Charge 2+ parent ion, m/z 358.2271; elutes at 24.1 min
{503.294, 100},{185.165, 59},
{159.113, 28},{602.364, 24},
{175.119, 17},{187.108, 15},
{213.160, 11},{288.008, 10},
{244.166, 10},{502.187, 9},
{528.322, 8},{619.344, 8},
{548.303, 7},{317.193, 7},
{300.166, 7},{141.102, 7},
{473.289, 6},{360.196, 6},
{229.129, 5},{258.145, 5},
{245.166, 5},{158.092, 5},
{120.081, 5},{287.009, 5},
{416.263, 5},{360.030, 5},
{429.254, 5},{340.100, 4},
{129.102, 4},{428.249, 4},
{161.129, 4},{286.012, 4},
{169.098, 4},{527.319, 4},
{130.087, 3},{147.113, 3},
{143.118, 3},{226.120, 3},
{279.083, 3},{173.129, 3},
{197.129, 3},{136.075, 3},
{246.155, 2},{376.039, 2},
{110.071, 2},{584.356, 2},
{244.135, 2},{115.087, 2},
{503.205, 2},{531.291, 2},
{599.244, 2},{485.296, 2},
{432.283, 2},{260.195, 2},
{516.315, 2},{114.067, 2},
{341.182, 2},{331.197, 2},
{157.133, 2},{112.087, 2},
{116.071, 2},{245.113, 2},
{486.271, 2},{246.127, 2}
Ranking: {"IVSVAAR": "high, 99%"}
Mods: none; Precursor error: +1.1 ppm; Bond coverage: 6 of 6; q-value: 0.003; Observed mass: 714.440 Da
Annotation: 503.294 = y5 | 185.165 = a2 | 159.113 = int. VS-CO | 602.364 = y6 | 175.119 = y1 | 187.108 = int. VS | 213.160 = b2 | 317.193 = y3 | 300.166 = y3-NH3 | 229.129 = y2-NH3 | 258.145 = int. SVA | 158.092 = y1-NH3 | 416.263 = y4 | 169.098 = int. VS-H2O | 246.155 = y2 | 584.356 = y6-H2O | 112.087 = imm(R-NH3) | 486.271 = y5-NH3

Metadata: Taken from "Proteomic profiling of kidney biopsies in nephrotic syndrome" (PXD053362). The sample originates from Homo sapiens. The sample: material: laser-microdissected kidney biopsy tissue (FFPE); clinical group: idiopathic nephrotic syndrome. Enzyme used for proteolysis: trypsin. Note that the data were acquired on Orbitrap Exploris 480 with HCD fragmentation.